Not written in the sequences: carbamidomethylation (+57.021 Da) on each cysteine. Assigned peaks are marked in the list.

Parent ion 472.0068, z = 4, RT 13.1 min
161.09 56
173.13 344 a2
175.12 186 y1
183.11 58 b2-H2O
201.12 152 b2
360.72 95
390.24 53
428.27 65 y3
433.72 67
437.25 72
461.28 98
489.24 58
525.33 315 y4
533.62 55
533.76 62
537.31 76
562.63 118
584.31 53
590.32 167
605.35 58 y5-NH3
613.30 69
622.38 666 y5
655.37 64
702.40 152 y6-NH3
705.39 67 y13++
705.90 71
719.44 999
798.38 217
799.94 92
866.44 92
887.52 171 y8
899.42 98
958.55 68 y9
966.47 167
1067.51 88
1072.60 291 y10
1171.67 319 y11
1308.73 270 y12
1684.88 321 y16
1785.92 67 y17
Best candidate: VTSSTTHVNAPAPPPPRR (0.99)
PTMs: none; Theoretical neutral mass: 1883.9966 Da; Precursor mass error: +0.8 ppm; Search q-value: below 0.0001; Observed mass: 1883.998 Da

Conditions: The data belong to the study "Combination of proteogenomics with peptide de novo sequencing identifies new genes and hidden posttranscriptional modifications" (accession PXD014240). The sample was taken from Sordaria macrospora. The sample: strain: R19027 (wild type); genotype: wild type; genome: PRJNA391581; material: mycelium; time: 7 days; medium: BMM liquid medium; method: trypsin digestion, pH 8. Proteolysis: trypsin.